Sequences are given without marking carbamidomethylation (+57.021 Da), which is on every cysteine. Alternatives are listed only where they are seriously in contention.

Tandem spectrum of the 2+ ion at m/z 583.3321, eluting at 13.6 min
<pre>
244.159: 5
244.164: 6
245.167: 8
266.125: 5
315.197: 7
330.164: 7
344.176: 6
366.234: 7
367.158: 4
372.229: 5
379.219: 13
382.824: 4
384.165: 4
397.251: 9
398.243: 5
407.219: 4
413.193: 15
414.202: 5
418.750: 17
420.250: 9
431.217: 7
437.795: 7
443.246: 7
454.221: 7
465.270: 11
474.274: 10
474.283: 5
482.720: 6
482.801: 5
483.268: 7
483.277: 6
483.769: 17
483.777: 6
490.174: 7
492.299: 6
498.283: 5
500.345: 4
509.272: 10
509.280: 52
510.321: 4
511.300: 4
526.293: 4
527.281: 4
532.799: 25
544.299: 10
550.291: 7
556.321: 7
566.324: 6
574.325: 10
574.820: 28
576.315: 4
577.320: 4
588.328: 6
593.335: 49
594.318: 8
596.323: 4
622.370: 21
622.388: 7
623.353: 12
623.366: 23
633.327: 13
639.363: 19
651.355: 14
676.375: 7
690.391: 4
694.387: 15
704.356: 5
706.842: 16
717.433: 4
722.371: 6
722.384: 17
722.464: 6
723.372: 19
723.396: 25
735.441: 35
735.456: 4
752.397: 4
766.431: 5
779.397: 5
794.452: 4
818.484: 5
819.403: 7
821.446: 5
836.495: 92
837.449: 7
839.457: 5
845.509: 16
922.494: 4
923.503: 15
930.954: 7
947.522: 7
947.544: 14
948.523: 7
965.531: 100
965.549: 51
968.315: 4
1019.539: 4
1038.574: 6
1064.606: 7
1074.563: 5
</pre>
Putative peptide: TVETILHGAPK
Confidence: 50%
Alternatives: TVETLLHGAPK, 50%
Mass alone cannot separate the I and L versions.
Observed mass: 1164.650 Da
Peak assignments (best match): 244.164 y2, 266.125 HGA internal, 315.197 y3, 330.164 b3, 372.229 y4, 418.750 y8(2+), 431.217 b4, 443.246 VETI internal, 474.274 y9-18(2+), 483.277 y9(2+), 483.777 y9(2+) 13C, 509.280 y5, 526.293 b5-18, 532.799 y10(2+), 544.299 b5, 574.325 parent-18(2+), 574.820 parent-17(2+), 622.370 y6, 639.363 b6-18, 735.456 y7, 794.452 b7, 818.484 y8-18, 836.495 y8, 922.494 b9, 947.522 y9-18, 948.523 y9-17, 965.549 y9, 1019.539 b10, 1064.606 y10

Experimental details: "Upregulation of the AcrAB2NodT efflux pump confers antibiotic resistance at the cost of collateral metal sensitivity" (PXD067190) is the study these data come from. The specimen is from Caulobacter vibrioides. The study asks what physiological cost comes from constitutive upregulation of the AcrAB2NodT efflux pump in a Caulobacter vibrioides tipR deletion mutant, which is sensitive to copper and other transition metals. Whole-cell proteomes of exponential-phase cultures, treated with copper for one hour, were analysed by LC-MS/MS. The sample: material: whole cells (total protein fraction). Digestion of the proteins employed trypsin. Recorded on timsTOF Pro.